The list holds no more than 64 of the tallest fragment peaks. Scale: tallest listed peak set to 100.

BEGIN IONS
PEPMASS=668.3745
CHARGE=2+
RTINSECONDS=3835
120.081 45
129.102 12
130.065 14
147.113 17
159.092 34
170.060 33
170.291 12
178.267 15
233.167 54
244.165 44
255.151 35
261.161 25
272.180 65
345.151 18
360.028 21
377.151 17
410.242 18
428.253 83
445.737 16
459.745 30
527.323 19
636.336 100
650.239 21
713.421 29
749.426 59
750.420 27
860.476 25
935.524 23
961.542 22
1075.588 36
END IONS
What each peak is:
  120.081 imm. F
  129.102 y1-H2O
  147.113 y1
  233.167 a2
  244.165 y2
  261.161 b2
  410.242 y4-H2O
  428.253 y4
  527.323 y5
  713.421 y7
  860.476 y8
  961.542 y9
  1075.588 y10
Top candidate: IFNTFSVVPSPK [highly likely, 90%]
Calculated mass: 1334.7234 Da
Explained intensity: 44%
Backbone bonds with an ion: 8 of 11
Stretches of unproven order: I1-F2, S6-V7, P9-S10

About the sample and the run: Trophosome proteins extracted, separated by SDS-PAGE, in-gel trypsin digested; LC-MS/MS on LTQ Orbitrap; Mascot search against host and symbiont databases, emPAI quantitation. Sample conditions: organism: Paraescarpia echinospica with endosymbiont; material: trophosome; setting: deep-sea cold seep. Enzyme: trypsin. Which instrument? LTQ Orbitrap.